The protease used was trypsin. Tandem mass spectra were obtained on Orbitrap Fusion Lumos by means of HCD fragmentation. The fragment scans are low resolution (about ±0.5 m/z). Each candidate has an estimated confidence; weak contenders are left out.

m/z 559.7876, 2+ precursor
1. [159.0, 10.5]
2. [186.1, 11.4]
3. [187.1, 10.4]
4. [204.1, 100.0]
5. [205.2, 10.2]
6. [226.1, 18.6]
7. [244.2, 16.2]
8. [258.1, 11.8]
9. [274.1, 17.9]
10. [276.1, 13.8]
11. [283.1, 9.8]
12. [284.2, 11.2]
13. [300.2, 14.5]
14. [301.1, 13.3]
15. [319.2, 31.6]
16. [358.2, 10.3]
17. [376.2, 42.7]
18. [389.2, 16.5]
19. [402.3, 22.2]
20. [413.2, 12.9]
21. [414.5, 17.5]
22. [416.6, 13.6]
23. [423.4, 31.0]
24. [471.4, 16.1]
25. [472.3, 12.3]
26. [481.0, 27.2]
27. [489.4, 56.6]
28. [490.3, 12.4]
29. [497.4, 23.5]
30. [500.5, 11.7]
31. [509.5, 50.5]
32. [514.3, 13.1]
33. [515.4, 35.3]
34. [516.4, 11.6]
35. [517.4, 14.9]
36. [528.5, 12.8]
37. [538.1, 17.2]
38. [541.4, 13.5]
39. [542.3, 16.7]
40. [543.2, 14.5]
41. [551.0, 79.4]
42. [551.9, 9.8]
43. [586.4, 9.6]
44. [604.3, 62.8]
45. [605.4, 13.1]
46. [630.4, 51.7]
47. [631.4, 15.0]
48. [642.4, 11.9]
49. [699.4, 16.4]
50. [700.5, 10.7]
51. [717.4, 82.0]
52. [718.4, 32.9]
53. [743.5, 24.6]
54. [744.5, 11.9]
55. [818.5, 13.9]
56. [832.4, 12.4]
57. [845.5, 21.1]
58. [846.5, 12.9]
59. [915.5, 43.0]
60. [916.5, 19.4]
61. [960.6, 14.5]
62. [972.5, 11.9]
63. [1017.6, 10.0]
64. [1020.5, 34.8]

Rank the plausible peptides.
DSAKLDGDLGK (0.95)

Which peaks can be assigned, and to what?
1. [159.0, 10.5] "n/a"
2. [186.1, 11.4] "y2-18 or b2-17"
3. [187.1, 10.4] "n/a"
4. [204.1, 100.0] "y2"
5. [205.2, 10.2] "n/a"
6. [226.1, 18.6] "n/a"
7. [244.2, 16.2] "n/a"
8. [258.1, 11.8] "n/a"
9. [274.1, 17.9] "b3"
10. [276.1, 13.8] "n/a"
11. [283.1, 9.8] "n/a"
12. [284.2, 11.2] "n/a"
13. [300.2, 14.5] "n/a"
14. [301.1, 13.3] "n/a"
15. [319.2, 31.6] "n/a"
16. [358.2, 10.3] "n/a"
17. [376.2, 42.7] "n/a"
18. [389.2, 16.5] "n/a"
19. [402.3, 22.2] "b4"
20. [413.2, 12.9] "n/a"
21. [414.5, 17.5] "n/a"
22. [416.6, 13.6] "n/a"
23. [423.4, 31.0] "y8^2"
24. [471.4, 16.1] "n/a"
25. [472.3, 12.3] "n/a"
26. [481.0, 27.2] "n/a"
27. [489.4, 56.6] "y5"
28. [490.3, 12.4] "y5 13C"
29. [497.4, 23.5] "b5-18"
30. [500.5, 11.7] "n/a"
31. [509.5, 50.5] "n/a"
32. [514.3, 13.1] "n/a"
33. [515.4, 35.3] "b5"
34. [516.4, 11.6] "b5 13C"
35. [517.4, 14.9] "n/a"
36. [528.5, 12.8] "n/a"
37. [538.1, 17.2] "n/a"
38. [541.4, 13.5] "n/a"
39. [542.3, 16.7] "n/a"
40. [543.2, 14.5] "n/a"
41. [551.0, 79.4] "precursor-18^2"
42. [551.9, 9.8] "n/a"
43. [586.4, 9.6] "y6-18"
44. [604.3, 62.8] "y6"
45. [605.4, 13.1] "y6 13C"
46. [630.4, 51.7] "b6"
47. [631.4, 15.0] "b6 13C"
48. [642.4, 11.9] "n/a"
49. [699.4, 16.4] "y7-18"
50. [700.5, 10.7] "n/a"
51. [717.4, 82.0] "y7"
52. [718.4, 32.9] "y7 13C"
53. [743.5, 24.6] "n/a"
54. [744.5, 11.9] "n/a"
55. [818.5, 13.9] "n/a"
56. [832.4, 12.4] "n/a"
57. [845.5, 21.1] "y8"
58. [846.5, 12.9] "y8 13C"
59. [915.5, 43.0] "b9"
60. [916.5, 19.4] "n/a"
61. [960.6, 14.5] "n/a"
62. [972.5, 11.9] "b10"
63. [1017.6, 10.0] "n/a"
64. [1020.5, 34.8] "n/a"

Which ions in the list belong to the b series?
b3, b4, b5, b6, b9 and b10.

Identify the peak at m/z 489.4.
m/z 489.4, ion y5, the last 5 residues (GDLGK), charge 1+.